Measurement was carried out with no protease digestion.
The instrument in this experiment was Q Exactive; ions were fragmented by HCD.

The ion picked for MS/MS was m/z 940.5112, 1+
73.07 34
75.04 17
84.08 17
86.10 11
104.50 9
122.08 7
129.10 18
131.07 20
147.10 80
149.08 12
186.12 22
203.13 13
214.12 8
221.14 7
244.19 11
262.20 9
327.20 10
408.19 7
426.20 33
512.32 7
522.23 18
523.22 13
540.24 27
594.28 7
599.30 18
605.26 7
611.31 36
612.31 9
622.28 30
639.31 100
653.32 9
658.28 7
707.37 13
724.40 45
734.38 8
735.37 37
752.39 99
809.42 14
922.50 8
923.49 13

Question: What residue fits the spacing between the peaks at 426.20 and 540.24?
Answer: Difference 114.04, in line with asparagine (N) (residue mass 114.04).

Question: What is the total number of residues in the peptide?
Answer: 9 residues in total.

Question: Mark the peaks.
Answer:
- b4, 426.20
- b5, 540.24
- b6, 639.31
- b7, 752.39
- b8, 809.42
- b4-H2O, 408.19
- b5-H2O, 522.23
- b5-NH3, 523.22
- b6-NH3, 622.28
- b7-H2O, 734.38
- b7-NH3, 735.37
- a6, 611.31
- a7, 724.40
- p-H2O, 922.50
- p-NH3, 923.49
- internal GK, 186.12
- internal NV, 214.12
- internal NVI, 327.20
- imm(K-NH3), 84.08
- imm(L/I), 86.10

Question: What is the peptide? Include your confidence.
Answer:
- [-17.0265]-QEGKNVIGL [0.99]

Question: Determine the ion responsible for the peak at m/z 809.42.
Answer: The peak at m/z 809.42 is b8: the first 8 residues (QEGKNVIG), charge 1+.

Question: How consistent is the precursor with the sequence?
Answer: m/z calculated: 940.5098. Resulting error: +1.5 ppm.

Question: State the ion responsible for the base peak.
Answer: What appears at m/z 639.31 is b6, namely the first 6 residues (QEGKNV), charge 1+.

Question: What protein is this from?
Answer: Transgelin-2 (TAGLN2, P37802), residues 168 to 176.